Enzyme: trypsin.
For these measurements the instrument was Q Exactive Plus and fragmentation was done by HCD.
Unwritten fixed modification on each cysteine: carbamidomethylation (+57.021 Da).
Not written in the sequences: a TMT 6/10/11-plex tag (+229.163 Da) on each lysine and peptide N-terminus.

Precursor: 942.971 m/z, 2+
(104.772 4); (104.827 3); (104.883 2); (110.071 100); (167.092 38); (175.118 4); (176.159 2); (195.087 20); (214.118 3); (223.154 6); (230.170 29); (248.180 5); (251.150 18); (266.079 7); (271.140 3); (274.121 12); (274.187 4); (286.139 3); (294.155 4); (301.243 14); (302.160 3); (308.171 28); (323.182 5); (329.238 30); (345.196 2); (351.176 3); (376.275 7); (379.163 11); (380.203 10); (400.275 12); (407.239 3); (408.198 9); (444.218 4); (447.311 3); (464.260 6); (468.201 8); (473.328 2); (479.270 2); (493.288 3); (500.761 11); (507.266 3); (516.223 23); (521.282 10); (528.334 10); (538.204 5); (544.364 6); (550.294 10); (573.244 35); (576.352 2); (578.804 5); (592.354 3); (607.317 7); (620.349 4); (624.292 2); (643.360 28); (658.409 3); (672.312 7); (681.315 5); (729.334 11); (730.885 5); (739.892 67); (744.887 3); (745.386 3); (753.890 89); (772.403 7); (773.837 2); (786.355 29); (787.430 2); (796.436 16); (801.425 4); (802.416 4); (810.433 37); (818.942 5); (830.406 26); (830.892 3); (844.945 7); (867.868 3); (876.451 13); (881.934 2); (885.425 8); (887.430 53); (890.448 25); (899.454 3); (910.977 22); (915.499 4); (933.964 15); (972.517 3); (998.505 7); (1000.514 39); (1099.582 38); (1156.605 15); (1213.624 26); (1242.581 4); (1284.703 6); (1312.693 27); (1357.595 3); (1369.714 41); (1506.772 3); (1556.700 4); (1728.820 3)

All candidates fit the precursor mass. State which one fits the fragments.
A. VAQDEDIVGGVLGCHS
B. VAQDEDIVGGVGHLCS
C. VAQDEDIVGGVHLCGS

VAQDEDIVGGVGHLCS, labeled B. b and y ions with a match: 21 for A, 28 for B and 21 for C.

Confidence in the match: secure, 99%
Interpreted peaks: 110.071 immonium H | 167.092 internal GH-CO | 195.087 internal GH | 214.118 internal VGG | 223.154 internal HL-CO | 230.170 intact tag | 251.150 internal HL | 266.079 y2 | 271.140 internal GGVG | 274.121 internal LC | 294.155 internal VGH | 301.243 a1 | 308.171 internal GHL | 329.238 b1 | 351.176 internal GVGH | 379.163 y3 | 400.275 b2 | 407.239 internal VGHL | 468.201 internal GHLC | 516.223 y4 | 528.334 b3 | 573.244 y5 | 643.360 b4 | 672.312 y6 | 729.334 y7 | 744.887 b13-H2O++ | 745.386 b13-H2O++ 13C | 753.890 b13++ | 772.403 b5 | 786.355 y8 | 801.425 b14-H2O++ | 810.433 b14++ | 881.934 b15-NH3++ | 885.425 y9 | 887.430 b6 | 890.448 b15++ | 933.964 p-H2O++ | 972.517 a7 | 998.505 y10 | 1000.514 b7 | 1099.582 b8 | 1156.605 b9 | 1213.624 b10 | 1242.581 y12 | 1284.703 a11 | 1312.693 b11 | 1357.595 y13 | 1369.714 b12 | 1506.772 b13 | 1556.700 y15